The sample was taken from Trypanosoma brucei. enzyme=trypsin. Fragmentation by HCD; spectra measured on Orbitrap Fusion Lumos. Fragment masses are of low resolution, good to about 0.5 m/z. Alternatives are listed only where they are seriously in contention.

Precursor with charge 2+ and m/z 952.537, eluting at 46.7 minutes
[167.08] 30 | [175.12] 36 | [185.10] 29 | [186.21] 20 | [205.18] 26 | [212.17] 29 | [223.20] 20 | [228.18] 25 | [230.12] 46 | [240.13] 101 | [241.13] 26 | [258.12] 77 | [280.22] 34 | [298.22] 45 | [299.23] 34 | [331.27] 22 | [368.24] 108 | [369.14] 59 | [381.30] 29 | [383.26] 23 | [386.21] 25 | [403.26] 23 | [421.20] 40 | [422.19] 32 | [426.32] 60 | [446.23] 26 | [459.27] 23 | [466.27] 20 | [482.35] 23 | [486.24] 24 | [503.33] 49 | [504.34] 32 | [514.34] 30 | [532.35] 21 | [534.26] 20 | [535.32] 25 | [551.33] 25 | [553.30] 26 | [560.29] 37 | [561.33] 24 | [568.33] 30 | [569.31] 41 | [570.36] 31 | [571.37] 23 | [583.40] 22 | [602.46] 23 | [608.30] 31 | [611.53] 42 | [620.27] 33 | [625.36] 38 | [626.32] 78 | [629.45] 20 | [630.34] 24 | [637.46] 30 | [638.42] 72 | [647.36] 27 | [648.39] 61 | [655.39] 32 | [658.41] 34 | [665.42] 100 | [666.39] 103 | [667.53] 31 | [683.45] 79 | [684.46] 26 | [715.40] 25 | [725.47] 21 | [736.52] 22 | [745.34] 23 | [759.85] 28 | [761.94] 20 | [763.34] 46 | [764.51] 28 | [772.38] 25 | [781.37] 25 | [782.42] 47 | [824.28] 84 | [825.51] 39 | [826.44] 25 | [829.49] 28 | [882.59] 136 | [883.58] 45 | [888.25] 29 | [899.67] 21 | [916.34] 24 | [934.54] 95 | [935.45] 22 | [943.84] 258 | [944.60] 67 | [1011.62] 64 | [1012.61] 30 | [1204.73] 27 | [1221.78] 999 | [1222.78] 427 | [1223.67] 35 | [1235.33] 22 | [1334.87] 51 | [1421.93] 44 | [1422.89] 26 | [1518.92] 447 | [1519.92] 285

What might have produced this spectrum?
{"QEKPSIPIEGPVAVQGVR": "99%"}

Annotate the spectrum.
ion	m/z
y1	175.12
a2	230.12
b2-H2O	240.13
b2	258.12
y3	331.27
b3-H2O	368.24
b3	386.21
y4	459.27
b4-NH3	466.27
b5-NH3	553.30
b5	570.36
y6	629.45
a6	655.39
b6-H2O	665.42
b6-NH3	666.39
b6-NH3 isotope	667.53
b6	683.45
b6 isotope	684.46
y16^2	824.28
y9	882.59
y9 isotope	883.58
precursor-H2O^2	943.84
y10	1011.62
y10 isotope	1012.61
y12-NH3	1204.73
y12	1221.78
y12 isotope	1222.78
y13	1334.87
y14	1421.93
y14 isotope	1422.89
y15	1518.92
y15 isotope	1519.92

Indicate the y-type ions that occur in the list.
y1, y3, y4, y6, y9, y10, y12, y13, y14, y15 and y16.

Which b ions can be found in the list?
b2, b3, b5 and b6.